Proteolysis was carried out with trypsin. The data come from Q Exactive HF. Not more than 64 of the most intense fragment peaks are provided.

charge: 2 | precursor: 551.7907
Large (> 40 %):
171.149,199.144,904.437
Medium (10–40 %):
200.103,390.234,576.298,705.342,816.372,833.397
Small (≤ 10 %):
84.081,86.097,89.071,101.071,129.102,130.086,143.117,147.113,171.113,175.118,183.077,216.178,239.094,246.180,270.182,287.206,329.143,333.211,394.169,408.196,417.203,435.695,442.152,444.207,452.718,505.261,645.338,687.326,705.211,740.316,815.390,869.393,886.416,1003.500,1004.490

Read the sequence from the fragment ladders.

A precursor at m/z 551.7907 with charge 2+ means a neutral mass of 1101.567 Da.

From the C-terminus, the y series, with water plus one proton (19.018) as its origin:
y1 147.113: +128.095 = K
y2 246.180: +99.067 = V
y3 333.211: +87.031 = S
y4 390.234: +57.023 = G
y5 505.261: +115.027 = D
y6 576.298: +71.037 = A
y7 705.342: +129.044 = E
y8 833.397: +128.055 = Q
y9 904.437: +71.040 = A
y10 1003.500: +99.063 = V
Beyond the last y ion, up to the whole peptide (MH+): 99.07 = V

b ladder, read from the N-terminal end, beginning with a proton (1.007):
b2 199.144: +198.137 = perhaps V + V
b3 270.182: +71.038 = A

The peptide matched here is VVAQEADGSVK; its mass is calculated as 1101.567 Da.

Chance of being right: 99%
Annotation:
147.113: y1
246.180: y2
333.211: y3
390.234: y4
505.261: y5
576.298: y6
705.342: y7
833.397: y8
417.203: y8^2
904.437: y9
452.718: y9^2
1003.500: y10
199.144: b2
270.182: b3
129.102: y1-H2O
130.086: y1-NH3
687.326: y7-H2O
815.390: y8-H2O
816.372: y8-NH3
408.196: y8-H2O^2
886.416: y9-H2O
444.207: y9-NH3^2
171.149: a2
143.117: VA-CO internal
171.113: VA internal
200.103: AQ internal
329.143: AQE internal
84.081: Imm-K-NH3
101.071: Imm-Q